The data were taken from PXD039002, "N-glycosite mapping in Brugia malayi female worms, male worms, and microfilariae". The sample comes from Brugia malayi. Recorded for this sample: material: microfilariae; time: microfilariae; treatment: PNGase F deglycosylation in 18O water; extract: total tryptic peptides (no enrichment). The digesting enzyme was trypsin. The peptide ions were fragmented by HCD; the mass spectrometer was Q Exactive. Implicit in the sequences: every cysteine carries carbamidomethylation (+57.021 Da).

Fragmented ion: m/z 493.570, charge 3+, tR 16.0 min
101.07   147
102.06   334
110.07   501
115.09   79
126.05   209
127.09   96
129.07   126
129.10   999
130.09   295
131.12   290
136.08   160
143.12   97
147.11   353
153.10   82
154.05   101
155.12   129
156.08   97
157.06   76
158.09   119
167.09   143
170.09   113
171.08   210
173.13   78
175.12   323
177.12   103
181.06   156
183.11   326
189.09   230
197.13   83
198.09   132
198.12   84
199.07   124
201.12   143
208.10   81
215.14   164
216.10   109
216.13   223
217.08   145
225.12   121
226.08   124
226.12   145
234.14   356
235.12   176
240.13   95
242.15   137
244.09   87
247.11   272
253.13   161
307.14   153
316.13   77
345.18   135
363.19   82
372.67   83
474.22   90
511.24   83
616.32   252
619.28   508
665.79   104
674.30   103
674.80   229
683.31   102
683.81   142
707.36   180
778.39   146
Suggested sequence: IQSENEASKEESK (99%)
Explained intensity: 42% | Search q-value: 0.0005
Matched peaks: 101.07 -> imm Q, 102.06 -> imm E, 129.10 -> y1-H2O, 130.09 -> y1-NH3, 147.11 -> y1, 216.13 -> y2-H2O, 225.12 -> b2-NH3, 234.14 -> y2, 242.15 -> b2, 345.18 -> y3-H2O, 363.19 -> y3, 474.22 -> y4-H2O, 511.24 -> y9++, 619.28 -> y11++, 674.30 -> y12-H2O++, 674.80 -> y12-NH3++, 683.31 -> y12++, 683.81 -> y12++ isotope, 707.36 -> y6, 778.39 -> y7